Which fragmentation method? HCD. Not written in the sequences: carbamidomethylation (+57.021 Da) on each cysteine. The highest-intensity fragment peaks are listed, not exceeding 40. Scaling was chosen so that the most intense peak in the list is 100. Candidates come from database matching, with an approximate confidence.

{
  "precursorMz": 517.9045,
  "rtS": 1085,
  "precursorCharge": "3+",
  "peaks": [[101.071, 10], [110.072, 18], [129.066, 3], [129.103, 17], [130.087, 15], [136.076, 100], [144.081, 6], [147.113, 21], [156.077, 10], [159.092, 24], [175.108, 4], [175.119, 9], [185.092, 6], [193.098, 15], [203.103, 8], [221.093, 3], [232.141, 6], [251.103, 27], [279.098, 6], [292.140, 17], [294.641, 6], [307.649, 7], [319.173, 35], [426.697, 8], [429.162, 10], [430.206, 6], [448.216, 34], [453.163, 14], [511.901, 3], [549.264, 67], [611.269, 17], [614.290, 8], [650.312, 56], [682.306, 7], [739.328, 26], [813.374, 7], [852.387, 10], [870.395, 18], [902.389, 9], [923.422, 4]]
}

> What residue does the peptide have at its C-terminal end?
The residue is arginine (R).

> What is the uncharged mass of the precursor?
Neutral mass: 1550.692 Da; formula: (m/z − 1.00728) × 3.

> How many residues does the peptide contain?
The peptide is 13 residues long.

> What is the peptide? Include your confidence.
(+43.01)-FFCLAGYTTESGR [0.99]

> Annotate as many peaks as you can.
101.07: internal AG-CO, 129.07: internal AG, 136.08: immonium Y, 175.11: internal TT-CO, 175.12: y1, 185.09: internal TT-H2O, 193.10: internal GY-CO, 203.10: internal TT, 221.09: internal GY, 232.14: y2, 319.17: y3, 426.70: y8-H2O²⁺, 430.21: y4-H2O, 448.22: y4, 511.90: prec-H2O³⁺, 549.26: y5, 611.27: b4, 650.31: y6, 682.31: b5, 739.33: b6, 813.37: y7, 852.39: y8-H2O, 870.40: y8, 902.39: b7, 923.42: y9-H2O

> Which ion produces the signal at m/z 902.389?
The signal at m/z 902.389 is annotated b7: the first 7 residues (FFCLAGY), charge 1+.

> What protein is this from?
Coagulation factor XIII B chain (F13B, P05160), residues 57 to 69.

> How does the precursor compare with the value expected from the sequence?
Using the theoretical m/z of 517.9014, one obtains an error of +6.0 ppm.

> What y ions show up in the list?
y1, y2, y3, y4, y5, y6, y7 and y8.